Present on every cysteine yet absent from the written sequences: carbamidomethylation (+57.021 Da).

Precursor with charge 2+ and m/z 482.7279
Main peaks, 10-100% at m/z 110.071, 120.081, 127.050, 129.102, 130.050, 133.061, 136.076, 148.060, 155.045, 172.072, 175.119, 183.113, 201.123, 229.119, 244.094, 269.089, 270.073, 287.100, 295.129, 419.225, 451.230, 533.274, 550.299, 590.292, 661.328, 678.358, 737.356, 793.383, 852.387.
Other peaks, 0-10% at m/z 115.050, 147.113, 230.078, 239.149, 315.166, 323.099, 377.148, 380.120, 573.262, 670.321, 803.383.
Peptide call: GNDQVRFE, probability 99%
Elemental formula: C40H61N13O15
Theoretical neutral mass: 963.4410 Da
Backbone bonds with an ion: 6 of 7
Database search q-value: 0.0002
Taxon: Homo sapiens
Specificity: one end was not made by the enzyme
Ion assignments: immonium F (120.081) | y(3) (451.230) | y(4) (550.299) | y(6) (793.383) | y(5) (678.358) | b(2)-17 (155.045) | b(2) (172.072) | b(3) (287.100) | y(1) (148.060) | y(5)-17 (661.328) | int(DQ) (244.094) | b(3)-18 (269.089) | b(3)-17 (270.073) | y(2) (295.129) | y(1)-18 (130.050) | y(4)-17 (533.274) | b(6) (670.321) | int(ND) (230.078)

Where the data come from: The sample was prepared from Homo sapiens. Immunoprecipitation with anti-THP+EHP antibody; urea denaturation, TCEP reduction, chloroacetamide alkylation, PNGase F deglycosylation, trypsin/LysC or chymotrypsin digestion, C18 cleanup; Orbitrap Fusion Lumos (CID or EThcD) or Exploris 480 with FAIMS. The sample: material: urine; method: Orbitrap Exploris 480, FAIMS 3 compensation voltages, 180 min gradient. Digested with trypsin. Fragmentation: HCD.